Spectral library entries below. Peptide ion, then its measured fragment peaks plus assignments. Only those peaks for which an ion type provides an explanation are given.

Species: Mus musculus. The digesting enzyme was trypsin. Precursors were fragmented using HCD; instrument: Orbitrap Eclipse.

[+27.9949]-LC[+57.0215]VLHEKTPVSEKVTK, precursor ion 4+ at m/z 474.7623
(110.071 31) "imm. H";
(114.091 31) "a1";
(129.102 83) "y1-18";
(130.086 21) "y1-17";
(133.043 60) "imm. C(cam)";
(142.086 25) "b1";
(147.113 29) "y1";
(159.113 35) "y4^3";
(169.133 31) "internal PV-28";
(185.165 27) "internal VL-28";
(197.129 19) "internal PV";
(213.160 14) "internal VL";
(248.161 29) "y2";
(251.150 30) "internal LH";
(267.109 19) "internal HE";
(274.122 12) "a2";
(302.117 35) "b2";
(346.201 14) "y6^2";
(347.230 23) "y3";
(439.494 13) "y15^4";
(444.261 68) "y8^2";
(461.594 65) "y12^3";
(470.259 25) "precursor-18^4";
(470.511 24) "precursor-17^4";
(496.257 20) "b4-18";
(499.289 42) "y13^3";
(532.310 32) "y14^3";
(585.659 12) "y15^3";
(604.371 13) "y5";
(623.359 16) "y11^2";
(673.388 17) "y6-18";
(691.400 100) "y6";
(691.886 36) "y12^2";
(692.391 57) "y12^2 M+1";
(790.467 22) "y7";
(887.517 38) "y8";
(988.556 12) "y9"
Assignment confidence: 90%